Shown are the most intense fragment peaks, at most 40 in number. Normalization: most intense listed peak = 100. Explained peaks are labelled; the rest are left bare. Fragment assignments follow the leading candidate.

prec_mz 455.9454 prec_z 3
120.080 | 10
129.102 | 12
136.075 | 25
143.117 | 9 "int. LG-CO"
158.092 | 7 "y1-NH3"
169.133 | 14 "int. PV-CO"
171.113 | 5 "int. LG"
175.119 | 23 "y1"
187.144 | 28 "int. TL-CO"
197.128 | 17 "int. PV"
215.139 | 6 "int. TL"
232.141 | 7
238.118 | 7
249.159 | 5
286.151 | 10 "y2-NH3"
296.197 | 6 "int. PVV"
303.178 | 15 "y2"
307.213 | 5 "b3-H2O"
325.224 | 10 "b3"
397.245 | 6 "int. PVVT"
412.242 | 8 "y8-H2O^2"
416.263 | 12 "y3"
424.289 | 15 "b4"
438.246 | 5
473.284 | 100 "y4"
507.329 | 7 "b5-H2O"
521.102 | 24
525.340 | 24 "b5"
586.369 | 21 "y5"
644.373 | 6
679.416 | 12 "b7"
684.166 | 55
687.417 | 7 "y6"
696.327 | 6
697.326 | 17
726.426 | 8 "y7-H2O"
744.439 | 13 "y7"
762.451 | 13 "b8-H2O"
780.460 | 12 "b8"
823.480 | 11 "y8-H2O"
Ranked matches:
1) KPVVTPGTLGIQR, secure
Modifications: none
Calculated mass: 1364.8140 Da
Precursor error: +0.3 ppm
Protein match: Doublecortin domain-containing protein (TGME49_256030, A0A125YHL5)

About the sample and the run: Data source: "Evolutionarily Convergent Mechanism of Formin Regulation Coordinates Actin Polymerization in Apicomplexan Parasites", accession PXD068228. Taxon: Toxoplasma gondii ME49. Experimental condition: strain: ME49; extract: in-gel tryptic digest. Enzymatic digestion was performed using trypsin. Note that the instrument was Orbitrap Eclipse.